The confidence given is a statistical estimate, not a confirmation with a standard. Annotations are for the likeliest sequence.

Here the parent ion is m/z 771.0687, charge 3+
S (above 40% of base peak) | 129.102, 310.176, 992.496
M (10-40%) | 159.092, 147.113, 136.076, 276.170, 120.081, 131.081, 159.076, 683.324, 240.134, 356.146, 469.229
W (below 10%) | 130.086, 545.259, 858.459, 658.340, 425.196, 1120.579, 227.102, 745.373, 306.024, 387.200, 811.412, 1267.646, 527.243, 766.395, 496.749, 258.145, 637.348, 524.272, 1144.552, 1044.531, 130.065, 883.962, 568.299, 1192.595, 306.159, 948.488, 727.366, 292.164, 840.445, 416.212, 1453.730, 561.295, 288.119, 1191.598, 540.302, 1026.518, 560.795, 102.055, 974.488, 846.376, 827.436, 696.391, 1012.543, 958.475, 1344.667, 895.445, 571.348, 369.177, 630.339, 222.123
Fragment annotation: {"147.113": "y1", "310.176": "y2", "425.196": "y3", "524.272": "y4", "637.348": "y5", "766.395": "y6", "895.445": "y7", "992.496": "y8", "496.749": "y8 2+", "1120.579": "y9", "560.795": "y9 2+", "1267.646": "y10", "1453.730": "y11", "727.366": "y11 2+", "827.436": "y13 2+", "883.962": "y14 2+", "948.488": "y15 2+", "1012.543": "y16 2+", "159.076": "b2", "288.119": "b3", "416.212": "b4", "545.259": "b5", "658.340": "b6", "745.373": "b7", "858.459": "b8", "1044.531": "b9", "1191.598": "b10", "129.102": "y1-H2O", "130.086": "y1-NH3", "292.164": "y2-H2O", "974.488": "y8-H2O", "527.243": "b5-H2O", "840.445": "b8-H2O", "1026.518": "b9-H2O", "131.081": "a2", "227.102": "internal PE", "240.134": "internal EK-H2O", "258.145": "internal EK", "276.170": "internal FK", "356.146": "internal PEE", "387.200": "internal SLW", "469.229": "internal PEEL", "568.299": "internal PEELV", "683.324": "internal PEELVD", "102.055": "E immonium", "120.081": "F immonium", "136.076": "Y immonium", "159.092": "W immonium", "561.295": "y9 2+ iso1"}
Possible identities: {"SAEKEISLWFKPEELVDYK": 0.99}
PTMs: none
Formula: C108H163N23O33
Precursor error: +2.6 ppm
Matched intensity: 93%
Bonds covered: 17 of 18
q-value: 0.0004
Species: Homo sapiens
Residues the ladder does not order: S1-A2

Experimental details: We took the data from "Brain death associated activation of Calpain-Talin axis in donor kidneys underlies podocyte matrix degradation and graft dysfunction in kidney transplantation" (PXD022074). Derived from Homo sapiens. Conditions of this sample: run type: fraction series; material: kidney cortex biopsy, pooled; fraction: gel slice 22. The peptides come from proteins digested with trypsin. The instrument used was Q Exactive HF.